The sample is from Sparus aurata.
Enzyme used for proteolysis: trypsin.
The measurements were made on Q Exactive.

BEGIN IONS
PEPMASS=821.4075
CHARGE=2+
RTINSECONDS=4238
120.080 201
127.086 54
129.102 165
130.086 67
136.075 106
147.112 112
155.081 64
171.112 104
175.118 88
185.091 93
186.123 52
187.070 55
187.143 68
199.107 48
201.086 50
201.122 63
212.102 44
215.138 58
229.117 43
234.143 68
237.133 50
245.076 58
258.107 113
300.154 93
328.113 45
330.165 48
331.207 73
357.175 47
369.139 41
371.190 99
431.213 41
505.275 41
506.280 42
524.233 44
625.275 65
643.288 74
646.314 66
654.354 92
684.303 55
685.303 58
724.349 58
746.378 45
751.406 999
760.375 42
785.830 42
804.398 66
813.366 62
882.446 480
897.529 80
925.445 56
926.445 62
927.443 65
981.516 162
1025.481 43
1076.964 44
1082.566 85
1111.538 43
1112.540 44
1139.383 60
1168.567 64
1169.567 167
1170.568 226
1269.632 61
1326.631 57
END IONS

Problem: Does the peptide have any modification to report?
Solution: No, none.

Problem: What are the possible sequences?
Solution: TTLDETVMPPPSTPR (99%)

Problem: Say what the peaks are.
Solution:
| m/z | ion |
|---|---|
| 175.118 | y1 |
| 185.091 | b2-H2O |
| 330.165 | int. TLD |
| 431.213 | b4 |
| 643.288 | b6-H2O |
| 654.354 | y6 |
| 751.406 | y7 |
| 760.375 | b7 |
| 882.446 | y8 |
| 981.516 | y9 |
| 1082.566 | y10 |
| 1326.631 | y12 |

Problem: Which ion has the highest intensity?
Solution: That peak, m/z 751.406, is y7: the last 7 residues (PPPSTPR), charge 1+.

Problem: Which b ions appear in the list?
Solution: b4 and b7.

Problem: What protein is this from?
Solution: RAD21 cohesin complex component a (RAD21, A0A671X6B4), residues 457 to 471.

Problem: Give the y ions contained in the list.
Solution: y1, y6, y7, y8, y9, y10 and y12.